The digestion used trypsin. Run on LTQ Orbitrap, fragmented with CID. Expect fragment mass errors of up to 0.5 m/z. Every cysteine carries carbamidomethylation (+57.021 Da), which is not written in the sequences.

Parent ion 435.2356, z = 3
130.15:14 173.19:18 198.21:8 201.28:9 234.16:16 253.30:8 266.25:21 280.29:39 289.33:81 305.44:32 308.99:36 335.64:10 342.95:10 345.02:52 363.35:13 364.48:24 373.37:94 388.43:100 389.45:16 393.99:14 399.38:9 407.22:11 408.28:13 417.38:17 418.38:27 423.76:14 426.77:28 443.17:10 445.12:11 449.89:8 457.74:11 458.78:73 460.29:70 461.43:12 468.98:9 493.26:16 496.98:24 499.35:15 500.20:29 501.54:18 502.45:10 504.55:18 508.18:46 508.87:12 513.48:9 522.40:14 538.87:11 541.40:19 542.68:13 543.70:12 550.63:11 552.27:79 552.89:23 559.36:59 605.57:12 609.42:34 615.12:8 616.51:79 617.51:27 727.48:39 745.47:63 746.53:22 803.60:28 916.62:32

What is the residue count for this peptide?
13 residues long.

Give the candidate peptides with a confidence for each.
1) SLGMAVEDLVAAK	0.99

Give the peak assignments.
173.19 [a2]; 201.28 [b2]; 280.29 [b6^2]; 289.33 [y3]; 308.99 [y6^2]; 345.02 [b7^2]; 373.37 [y7^2]; 388.43 [y4]; 460.29 [b5]; 461.43 [b5 13C]; 501.54 [y5]; 508.18 [b10^2]; 552.27 [y11^2]; 559.36 [b6]; 616.51 [y6]; 617.51 [y6 13C]; 745.47 [y7]; 746.53 [y7 13C]; 803.60 [b8]; 916.62 [b9]

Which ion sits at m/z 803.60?
m/z 803.60 is labelled b8, which refers to the first 8 residues (SLGMAVED), charge 1+.

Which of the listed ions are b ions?
b2, b5, b6, b7, b8, b9 and b10.